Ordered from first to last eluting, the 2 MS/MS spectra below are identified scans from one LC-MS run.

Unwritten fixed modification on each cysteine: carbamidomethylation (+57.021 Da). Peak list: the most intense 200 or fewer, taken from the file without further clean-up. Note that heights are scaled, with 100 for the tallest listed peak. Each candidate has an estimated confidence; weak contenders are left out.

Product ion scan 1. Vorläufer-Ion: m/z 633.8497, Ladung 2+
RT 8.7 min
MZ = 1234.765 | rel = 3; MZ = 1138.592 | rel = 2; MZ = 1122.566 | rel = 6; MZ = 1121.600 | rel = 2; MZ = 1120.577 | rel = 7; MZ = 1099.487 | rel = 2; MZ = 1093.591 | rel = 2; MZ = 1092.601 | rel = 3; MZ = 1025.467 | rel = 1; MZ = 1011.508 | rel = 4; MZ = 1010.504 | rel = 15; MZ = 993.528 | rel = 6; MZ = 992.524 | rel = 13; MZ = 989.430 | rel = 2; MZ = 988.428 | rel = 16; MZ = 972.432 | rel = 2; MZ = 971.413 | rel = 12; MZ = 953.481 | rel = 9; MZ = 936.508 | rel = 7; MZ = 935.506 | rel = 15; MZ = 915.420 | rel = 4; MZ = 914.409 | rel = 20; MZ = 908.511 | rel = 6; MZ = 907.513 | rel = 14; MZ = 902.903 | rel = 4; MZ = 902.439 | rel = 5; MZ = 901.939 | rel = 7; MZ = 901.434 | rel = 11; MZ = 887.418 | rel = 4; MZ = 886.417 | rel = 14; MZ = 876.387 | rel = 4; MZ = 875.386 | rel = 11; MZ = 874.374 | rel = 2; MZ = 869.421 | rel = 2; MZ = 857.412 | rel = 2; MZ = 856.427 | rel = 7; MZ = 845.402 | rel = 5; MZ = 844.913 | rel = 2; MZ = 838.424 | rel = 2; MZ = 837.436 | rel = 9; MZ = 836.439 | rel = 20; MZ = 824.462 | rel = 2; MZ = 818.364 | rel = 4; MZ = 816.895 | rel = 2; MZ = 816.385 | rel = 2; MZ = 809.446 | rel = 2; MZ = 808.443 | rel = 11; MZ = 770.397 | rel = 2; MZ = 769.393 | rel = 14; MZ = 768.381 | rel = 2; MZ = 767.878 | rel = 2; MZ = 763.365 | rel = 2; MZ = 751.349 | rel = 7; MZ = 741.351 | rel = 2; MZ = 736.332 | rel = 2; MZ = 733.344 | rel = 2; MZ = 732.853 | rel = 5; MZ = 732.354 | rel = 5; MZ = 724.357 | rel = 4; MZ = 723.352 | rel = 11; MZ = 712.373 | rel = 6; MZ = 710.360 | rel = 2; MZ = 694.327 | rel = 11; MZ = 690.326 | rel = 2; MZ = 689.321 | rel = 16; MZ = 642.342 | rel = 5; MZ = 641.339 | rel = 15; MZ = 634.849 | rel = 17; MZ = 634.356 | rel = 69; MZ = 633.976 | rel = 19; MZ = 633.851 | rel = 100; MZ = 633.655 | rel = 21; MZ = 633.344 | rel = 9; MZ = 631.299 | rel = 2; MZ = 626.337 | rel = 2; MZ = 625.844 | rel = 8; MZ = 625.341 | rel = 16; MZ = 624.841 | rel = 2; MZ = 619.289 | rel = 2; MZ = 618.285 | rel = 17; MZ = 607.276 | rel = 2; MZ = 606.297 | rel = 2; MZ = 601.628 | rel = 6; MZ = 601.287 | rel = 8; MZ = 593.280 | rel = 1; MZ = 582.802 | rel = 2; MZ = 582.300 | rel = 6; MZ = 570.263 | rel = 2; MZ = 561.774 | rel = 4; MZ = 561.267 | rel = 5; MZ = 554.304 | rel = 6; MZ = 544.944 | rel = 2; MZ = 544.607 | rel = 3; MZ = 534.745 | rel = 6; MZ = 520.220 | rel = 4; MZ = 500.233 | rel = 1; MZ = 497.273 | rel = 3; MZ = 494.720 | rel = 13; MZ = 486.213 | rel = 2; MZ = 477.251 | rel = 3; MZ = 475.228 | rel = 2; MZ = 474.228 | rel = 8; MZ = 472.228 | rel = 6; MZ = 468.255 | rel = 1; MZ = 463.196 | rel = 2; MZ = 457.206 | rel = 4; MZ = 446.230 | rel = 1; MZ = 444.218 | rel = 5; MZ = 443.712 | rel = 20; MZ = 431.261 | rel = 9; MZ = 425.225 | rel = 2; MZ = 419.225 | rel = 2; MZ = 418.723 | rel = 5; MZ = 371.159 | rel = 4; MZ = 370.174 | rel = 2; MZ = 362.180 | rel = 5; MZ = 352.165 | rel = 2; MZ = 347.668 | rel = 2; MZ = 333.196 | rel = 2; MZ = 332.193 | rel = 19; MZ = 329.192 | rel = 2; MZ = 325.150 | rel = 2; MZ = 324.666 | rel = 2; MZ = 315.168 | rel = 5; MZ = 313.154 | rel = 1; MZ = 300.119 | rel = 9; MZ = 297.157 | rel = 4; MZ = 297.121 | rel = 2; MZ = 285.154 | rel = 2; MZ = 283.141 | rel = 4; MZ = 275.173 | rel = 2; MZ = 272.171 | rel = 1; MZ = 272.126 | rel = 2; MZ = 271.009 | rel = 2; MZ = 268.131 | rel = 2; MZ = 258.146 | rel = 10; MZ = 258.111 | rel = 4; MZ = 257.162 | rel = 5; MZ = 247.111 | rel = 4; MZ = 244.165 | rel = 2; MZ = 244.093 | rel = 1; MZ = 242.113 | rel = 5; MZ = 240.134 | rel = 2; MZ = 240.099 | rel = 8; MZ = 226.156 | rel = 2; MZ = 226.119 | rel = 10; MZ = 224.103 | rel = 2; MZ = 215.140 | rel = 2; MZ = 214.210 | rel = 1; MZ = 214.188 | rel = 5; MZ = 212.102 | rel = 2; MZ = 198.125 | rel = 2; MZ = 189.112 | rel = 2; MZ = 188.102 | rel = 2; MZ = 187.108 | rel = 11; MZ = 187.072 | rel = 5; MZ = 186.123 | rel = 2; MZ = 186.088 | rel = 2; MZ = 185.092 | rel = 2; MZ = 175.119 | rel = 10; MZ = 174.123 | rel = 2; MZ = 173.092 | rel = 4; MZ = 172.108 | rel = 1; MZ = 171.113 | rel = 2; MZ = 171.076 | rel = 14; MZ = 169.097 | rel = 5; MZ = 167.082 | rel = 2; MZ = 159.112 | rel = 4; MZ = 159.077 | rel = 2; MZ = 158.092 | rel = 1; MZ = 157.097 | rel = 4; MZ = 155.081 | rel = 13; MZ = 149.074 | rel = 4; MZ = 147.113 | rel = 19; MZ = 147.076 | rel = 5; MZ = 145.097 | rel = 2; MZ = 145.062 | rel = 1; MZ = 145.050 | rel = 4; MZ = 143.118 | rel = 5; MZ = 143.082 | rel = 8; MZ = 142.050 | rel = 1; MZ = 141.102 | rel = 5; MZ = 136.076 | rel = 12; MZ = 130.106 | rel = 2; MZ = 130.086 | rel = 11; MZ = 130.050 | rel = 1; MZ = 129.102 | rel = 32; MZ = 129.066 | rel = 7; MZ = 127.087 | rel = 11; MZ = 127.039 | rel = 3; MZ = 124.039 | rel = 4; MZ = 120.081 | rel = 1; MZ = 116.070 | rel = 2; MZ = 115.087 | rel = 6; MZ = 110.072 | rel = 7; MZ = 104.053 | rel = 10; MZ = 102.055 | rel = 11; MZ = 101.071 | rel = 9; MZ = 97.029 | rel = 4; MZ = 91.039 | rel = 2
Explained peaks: 147.113 y1 | 275.173 y2 | 332.193 y3 | 431.261 y4 | 472.228 b5 | 723.352 b8 | 362.180 b8^2 | 836.439 b9 | 418.723 b9^2 | 935.506 b10 | 468.255 b10^2 | 992.524 b11 | 1120.577 b12 | 129.102 y1-H2O | 130.086 y1-NH3 | 257.162 y2-H2O | 258.146 y2-NH3 | 315.168 y3-NH3 | 324.666 b7-H2O^2 | 808.443 a9 | 907.513 a10 | 624.841 precursor-H2O^2 | 625.341 precursor-NH3^2 | 633.851 precursor^2 | 224.103 internal SGP-H2O | 242.113 internal SGP | 285.154 internal VGQ | 101.071 imm(Q) | 130.106 y1-H2O+i | 333.196 y3+i | 419.225 b9^2+i | 625.844 precursor-NH3^2+i | 634.356 precursor^2+i | 724.357 b8+i | 809.446 a9+i | 837.436 b9+i | 908.511 a10+i | 936.508 b10+i | 993.528 b11+i
Likeliest peptide: RGNSGPPGIVGQK (prob. 0.99)
Molecular formula: C53H91N19O17

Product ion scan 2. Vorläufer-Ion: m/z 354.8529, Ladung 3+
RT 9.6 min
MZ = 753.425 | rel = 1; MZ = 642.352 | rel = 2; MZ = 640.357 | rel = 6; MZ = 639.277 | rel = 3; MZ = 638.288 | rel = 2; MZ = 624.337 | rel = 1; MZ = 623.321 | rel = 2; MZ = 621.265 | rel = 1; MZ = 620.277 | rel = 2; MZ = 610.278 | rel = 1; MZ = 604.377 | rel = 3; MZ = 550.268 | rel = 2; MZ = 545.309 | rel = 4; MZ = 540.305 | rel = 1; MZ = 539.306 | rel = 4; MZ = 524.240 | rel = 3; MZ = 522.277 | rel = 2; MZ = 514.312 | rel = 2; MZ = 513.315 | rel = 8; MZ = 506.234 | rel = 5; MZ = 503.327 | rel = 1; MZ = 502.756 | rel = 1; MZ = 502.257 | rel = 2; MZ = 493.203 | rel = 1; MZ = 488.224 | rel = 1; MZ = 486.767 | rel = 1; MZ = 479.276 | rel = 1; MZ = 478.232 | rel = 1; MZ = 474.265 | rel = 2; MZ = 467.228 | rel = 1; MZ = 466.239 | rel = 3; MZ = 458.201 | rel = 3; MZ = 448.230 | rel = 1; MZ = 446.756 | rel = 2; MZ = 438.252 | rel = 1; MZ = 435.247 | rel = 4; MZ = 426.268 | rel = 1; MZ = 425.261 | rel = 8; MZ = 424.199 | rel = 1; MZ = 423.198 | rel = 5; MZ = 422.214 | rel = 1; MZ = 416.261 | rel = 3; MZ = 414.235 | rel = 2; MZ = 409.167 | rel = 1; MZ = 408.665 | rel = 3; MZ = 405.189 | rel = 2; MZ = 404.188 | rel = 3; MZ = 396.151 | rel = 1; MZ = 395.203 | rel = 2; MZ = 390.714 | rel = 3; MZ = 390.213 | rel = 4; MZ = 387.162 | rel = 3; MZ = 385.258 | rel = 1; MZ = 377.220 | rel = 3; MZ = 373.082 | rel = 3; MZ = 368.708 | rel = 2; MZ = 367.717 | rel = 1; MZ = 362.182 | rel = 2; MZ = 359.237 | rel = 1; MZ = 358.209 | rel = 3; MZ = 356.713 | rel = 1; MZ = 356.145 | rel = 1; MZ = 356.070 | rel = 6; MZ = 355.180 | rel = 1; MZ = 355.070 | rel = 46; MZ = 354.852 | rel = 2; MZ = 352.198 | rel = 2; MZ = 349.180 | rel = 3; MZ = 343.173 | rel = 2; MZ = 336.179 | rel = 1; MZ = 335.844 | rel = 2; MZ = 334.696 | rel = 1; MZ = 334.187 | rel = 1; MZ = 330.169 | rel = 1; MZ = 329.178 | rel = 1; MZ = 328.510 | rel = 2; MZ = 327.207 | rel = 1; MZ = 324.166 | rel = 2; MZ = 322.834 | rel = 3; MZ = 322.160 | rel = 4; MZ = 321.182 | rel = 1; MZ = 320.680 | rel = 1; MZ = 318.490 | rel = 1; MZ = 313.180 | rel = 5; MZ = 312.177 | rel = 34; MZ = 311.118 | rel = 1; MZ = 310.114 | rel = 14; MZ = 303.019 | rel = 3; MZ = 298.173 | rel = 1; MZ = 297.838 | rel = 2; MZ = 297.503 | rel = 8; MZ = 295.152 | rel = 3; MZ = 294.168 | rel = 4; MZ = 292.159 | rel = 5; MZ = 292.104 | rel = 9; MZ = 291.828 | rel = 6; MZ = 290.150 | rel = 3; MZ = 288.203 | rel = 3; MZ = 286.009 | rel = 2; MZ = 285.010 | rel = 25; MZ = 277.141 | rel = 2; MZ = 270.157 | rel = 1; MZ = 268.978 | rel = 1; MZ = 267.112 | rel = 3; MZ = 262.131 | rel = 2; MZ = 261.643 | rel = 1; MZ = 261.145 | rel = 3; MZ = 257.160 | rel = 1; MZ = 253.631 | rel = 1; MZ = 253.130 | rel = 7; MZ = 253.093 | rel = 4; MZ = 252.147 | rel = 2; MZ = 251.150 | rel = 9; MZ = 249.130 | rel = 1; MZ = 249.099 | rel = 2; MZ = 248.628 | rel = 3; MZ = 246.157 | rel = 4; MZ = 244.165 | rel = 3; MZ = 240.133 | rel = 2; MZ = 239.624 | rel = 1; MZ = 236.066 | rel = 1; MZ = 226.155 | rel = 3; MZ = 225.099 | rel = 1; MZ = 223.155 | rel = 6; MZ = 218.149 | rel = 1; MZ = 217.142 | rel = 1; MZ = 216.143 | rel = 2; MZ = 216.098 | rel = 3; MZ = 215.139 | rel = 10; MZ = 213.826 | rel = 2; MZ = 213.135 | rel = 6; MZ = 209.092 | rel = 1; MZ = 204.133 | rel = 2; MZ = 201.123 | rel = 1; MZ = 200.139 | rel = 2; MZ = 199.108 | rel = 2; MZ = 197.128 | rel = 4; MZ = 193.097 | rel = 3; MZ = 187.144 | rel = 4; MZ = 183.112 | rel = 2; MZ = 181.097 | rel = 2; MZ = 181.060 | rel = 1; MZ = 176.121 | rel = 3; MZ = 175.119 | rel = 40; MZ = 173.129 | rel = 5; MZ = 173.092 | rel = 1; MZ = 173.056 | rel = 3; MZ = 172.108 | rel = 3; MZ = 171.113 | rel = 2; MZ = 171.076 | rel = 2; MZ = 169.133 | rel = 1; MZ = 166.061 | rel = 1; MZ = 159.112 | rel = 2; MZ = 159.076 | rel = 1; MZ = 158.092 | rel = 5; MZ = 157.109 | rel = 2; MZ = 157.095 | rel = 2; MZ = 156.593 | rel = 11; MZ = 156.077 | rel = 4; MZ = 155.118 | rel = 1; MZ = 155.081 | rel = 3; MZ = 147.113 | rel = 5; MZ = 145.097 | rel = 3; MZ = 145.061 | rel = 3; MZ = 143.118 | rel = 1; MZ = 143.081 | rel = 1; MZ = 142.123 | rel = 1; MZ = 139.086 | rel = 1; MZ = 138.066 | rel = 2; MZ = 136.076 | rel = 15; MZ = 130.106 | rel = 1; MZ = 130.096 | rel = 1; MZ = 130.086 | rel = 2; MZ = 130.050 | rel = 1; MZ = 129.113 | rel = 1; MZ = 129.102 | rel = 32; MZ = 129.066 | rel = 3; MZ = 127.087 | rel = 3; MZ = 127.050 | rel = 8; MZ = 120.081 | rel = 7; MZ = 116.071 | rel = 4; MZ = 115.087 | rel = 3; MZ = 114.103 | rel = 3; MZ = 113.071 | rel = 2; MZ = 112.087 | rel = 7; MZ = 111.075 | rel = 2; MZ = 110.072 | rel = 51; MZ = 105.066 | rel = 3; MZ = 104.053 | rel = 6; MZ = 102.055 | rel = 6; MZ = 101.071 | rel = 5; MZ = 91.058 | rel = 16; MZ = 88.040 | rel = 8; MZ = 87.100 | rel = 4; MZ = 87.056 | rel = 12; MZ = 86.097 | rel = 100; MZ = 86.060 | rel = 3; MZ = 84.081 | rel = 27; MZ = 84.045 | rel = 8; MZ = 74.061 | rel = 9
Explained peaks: 175.119 y1 | 312.177 y2 | 156.593 y2^2 | 425.261 y3 | 213.135 y3^2 | 640.357 y6 | 320.680 y6^2 | 423.198 b4 | 638.288 b7 | 157.109 y1-H2O | 158.092 y1-NH3 | 294.168 y2-H2O | 295.152 y2-NH3 | 479.276 y4-NH3 | 623.321 y6-NH3 | 620.277 b7-H2O | 395.203 a4 | 349.180 precursor-NH3^3 | 354.852 precursor^3 | 216.098 internal GSA | 84.045 imm(E-H2O) | 86.097 imm(L/I) | 102.055 imm(E) | 110.072 imm(H) | 112.087 imm(R-NH3) | 129.113 imm(R) | 87.100 imm(L/I)+i | 111.075 imm(H)+i | 157.095 y2^2+i | 176.121 y1+i | 313.180 y2+i | 321.182 y6^2+i | 424.199 b4+i | 426.268 y3+i
Likeliest peptide: HGEVGSALHR (prob. 0.90)
Molecular formula: C44H71N17O14

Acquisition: The sample originates from Homo sapiens. The sample: material: dermis (de-epithelialized skin); extract: 0.5 M sodium chloride (loosely bound ECM fraction). Proteolytic enzyme: trypsin. Mass spectrometer: Q Exactive.